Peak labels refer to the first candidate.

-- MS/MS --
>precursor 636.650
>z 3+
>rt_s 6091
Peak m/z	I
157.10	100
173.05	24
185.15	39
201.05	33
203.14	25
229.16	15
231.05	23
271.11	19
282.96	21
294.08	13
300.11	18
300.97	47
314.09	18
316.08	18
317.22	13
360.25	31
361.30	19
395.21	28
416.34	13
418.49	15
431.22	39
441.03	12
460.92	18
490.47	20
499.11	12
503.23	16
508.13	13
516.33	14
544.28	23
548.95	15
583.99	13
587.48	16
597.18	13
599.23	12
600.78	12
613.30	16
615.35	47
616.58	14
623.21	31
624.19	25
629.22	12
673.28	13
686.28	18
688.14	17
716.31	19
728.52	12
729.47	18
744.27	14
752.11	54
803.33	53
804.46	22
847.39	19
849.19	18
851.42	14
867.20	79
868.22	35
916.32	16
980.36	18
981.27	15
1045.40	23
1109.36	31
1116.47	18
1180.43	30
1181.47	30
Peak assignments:
mz,ion
157.10,a2
185.15,b2
294.08,y2
316.08,b3
395.21,y3
508.13,y4
544.28,b5
597.18,b6-H2O
615.35,b6
623.21,y5
752.11,y6
849.19,y7-H2O
867.20,y7
868.22,y7 13C
980.36,y8
1109.36,y9
1180.43,y10
Interpretation: AIMVEAIAELDEDLTM(+15.99)K, secure, 99%
PTMs: oxidation on M16
Calculated mass: 1906.9268 Da
Explained intensity: 39%
Cleavages seen: 13 of 16
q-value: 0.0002
Precursor neutral mass: 1906.928 Da
Residues the ladder does not order: A1-I2, V4-E5, M16-K17

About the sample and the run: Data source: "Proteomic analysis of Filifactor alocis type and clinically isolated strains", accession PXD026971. Organism(s): Filifactor alocis. Experimental condition: material: cells; medium: fastidious anaerobe agar; time: 3 days; extract: tryptic digest (PreOmics iST). The peptides result from digestion with trypsin. Precursors were fragmented using HCD; instrument: Orbitrap Fusion. Low-resolution MS/MS; allow 0.5 m/z on fragment masses.